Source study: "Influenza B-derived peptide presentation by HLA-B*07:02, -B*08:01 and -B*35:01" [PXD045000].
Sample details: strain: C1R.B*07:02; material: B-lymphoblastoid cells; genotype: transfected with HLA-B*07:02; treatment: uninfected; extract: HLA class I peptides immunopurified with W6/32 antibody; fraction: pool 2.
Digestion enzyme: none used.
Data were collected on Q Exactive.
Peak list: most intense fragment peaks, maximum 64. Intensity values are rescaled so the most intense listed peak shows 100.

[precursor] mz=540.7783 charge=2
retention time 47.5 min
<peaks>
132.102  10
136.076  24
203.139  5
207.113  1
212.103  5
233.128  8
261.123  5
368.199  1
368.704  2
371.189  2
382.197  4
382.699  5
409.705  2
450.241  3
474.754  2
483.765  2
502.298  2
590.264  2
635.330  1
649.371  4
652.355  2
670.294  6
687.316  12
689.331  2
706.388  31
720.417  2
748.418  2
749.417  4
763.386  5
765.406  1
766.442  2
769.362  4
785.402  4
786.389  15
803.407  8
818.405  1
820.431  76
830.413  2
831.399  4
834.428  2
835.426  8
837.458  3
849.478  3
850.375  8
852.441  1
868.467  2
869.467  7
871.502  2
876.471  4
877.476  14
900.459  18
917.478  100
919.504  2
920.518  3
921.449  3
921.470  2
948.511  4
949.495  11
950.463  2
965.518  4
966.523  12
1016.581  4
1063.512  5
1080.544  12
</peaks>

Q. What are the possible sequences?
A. YPNGFRDVL (0.99)

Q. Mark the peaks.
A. 132.102 is y1; 136.076 is imm. Y; 212.103 is internal-PN; 233.128 is a2; 261.123 is b2; 450.241 is y8-H2O²⁺; 502.298 is y4; 649.371 is y5; 687.316 is internal-PNGFRD; 706.388 is y6; 803.407 is y7-NH3; 820.431 is y7; 900.459 is y8-NH3; 917.478 is y8; 1080.544 is precursor
Probable co-eluting peptide: LPARFYQAL, charge 2, m/z 539.81; its peaks: 203.139 is y2; 748.418 is b6; 868.467 is y7; 876.471 is b7; 965.518 is y8